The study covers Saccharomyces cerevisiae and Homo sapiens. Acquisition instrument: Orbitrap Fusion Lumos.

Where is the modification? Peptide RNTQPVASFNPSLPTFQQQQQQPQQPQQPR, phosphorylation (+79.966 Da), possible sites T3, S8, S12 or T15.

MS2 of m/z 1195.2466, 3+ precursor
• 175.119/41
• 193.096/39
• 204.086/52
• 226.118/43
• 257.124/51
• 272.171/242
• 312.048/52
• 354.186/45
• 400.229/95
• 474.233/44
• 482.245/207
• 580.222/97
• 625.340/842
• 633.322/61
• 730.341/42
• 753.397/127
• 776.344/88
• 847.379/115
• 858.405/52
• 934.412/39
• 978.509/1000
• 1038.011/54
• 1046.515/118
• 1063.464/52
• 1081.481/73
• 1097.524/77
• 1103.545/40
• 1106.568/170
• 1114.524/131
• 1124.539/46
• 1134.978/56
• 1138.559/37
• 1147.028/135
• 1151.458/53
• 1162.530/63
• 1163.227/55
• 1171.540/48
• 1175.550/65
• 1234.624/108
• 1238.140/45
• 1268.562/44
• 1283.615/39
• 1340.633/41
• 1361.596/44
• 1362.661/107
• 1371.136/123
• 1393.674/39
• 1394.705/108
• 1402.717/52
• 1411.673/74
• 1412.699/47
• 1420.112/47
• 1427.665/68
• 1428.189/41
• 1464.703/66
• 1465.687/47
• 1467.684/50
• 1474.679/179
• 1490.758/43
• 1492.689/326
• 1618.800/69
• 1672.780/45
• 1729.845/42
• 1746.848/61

site: T3 | peptide: RNT[+79.9663]QPVASFNPSLPTFQQQQQQPQQPQQPR. Ion(s) b4+ at 580.222, b6+ at 776.344 and b7+ at 847.379: match for T3, no match for S8. Modification at T3 explains b4+ at 580.222, b6+ at 776.344 and b7+ at 847.379; modification at S12 does not. Placement on T3 fits b7+ at 847.379, y17++ at 1046.515 and b13+ at 1492.689; placement on T15 does not.

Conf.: 0.99
Matched peaks: y1+ at 175.12, int QP at 226.12, int QQ at 257.12, y2+ at 272.17, b3-H3PO4+ at 354.19, y3+ at 400.23, int PTFQ at 474.23, b4-H3PO4+ at 482.25, b4+ at 580.22, y5+ at 625.34, int PTFQQQ at 730.34, y6+ at 753.40, b6+ at 776.34, b7+ at 847.38, b8+ at 934.41, y8+ at 978.51, y17-NH3++ at 1038.01, y17++ at 1046.52, b9-H2O+ at 1063.46, b9+ at 1081.48, y9+ at 1106.57, b20++ at 1175.55, y10+ at 1234.62, b12-H2O+ at 1361.60, b13-H3PO4+ at 1394.71, a13+ at 1464.70, a13+ M+1 at 1465.69, b13-H2O+ at 1474.68, b13+ at 1492.69, y13+ at 1618.80, b15-H2O+ at 1672.78, y14-NH3+ at 1729.85, y14+ at 1746.85